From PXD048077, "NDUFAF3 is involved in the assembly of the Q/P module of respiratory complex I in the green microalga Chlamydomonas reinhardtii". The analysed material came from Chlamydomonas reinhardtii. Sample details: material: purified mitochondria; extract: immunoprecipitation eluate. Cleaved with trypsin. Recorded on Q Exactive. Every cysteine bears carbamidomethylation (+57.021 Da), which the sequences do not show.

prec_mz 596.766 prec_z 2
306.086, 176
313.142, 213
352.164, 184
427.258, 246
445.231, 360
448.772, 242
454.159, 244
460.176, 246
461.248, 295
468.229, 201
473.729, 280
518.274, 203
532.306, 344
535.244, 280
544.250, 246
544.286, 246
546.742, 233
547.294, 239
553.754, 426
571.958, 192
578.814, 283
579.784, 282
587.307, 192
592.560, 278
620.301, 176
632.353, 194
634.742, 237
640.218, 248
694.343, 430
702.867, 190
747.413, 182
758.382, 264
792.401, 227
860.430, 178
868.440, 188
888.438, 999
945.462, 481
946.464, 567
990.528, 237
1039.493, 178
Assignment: SCGPCIGQWK
Match probability: 0.80
Competing matches: another sequence or form [0.20]
Annotated peaks:
mz,ion
888.438,y7
946.464,y8 M+1
945.462,y8
461.248,y3
518.274,y4